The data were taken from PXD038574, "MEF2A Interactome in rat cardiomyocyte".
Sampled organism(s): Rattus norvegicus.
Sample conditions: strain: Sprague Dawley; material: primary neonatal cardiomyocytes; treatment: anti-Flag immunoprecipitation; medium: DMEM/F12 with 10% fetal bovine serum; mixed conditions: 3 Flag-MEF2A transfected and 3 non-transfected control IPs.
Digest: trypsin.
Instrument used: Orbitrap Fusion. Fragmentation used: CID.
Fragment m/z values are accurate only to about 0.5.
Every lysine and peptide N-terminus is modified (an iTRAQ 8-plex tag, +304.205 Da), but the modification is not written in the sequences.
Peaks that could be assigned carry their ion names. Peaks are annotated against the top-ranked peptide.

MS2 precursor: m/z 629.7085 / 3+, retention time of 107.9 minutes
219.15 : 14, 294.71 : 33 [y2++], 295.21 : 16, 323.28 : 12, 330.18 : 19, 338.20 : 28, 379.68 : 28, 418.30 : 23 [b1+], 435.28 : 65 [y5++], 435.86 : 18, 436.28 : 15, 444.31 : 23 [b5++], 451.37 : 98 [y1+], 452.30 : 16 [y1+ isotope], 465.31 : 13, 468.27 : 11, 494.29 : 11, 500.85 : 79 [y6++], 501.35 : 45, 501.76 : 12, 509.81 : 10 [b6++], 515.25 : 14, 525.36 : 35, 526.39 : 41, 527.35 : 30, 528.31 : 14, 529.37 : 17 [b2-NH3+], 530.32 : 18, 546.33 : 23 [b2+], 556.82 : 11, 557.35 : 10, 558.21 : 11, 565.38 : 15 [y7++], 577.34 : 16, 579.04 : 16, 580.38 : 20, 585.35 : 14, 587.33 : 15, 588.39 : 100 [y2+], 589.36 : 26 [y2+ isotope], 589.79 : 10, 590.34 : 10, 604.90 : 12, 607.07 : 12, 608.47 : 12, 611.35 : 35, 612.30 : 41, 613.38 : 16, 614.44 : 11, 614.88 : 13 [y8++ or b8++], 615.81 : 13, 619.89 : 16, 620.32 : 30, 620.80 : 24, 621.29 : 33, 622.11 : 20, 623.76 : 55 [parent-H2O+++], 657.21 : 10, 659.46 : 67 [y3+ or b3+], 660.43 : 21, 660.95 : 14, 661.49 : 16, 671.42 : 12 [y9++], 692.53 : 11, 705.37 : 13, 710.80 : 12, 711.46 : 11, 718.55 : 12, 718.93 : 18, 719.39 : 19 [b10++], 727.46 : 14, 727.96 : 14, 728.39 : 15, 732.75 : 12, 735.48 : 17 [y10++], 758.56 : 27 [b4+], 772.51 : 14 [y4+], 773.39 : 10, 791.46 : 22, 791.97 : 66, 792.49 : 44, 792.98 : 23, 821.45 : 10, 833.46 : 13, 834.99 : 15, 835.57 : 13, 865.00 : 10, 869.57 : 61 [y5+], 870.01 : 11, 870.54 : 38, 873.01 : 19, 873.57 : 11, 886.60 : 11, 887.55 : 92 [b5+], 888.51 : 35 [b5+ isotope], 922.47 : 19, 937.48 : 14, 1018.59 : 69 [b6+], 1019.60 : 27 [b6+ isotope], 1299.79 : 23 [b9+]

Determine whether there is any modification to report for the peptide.
No, nothing to report.

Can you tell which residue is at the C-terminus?
Lysine (K).

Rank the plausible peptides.
LQLVEMPLAHK, confident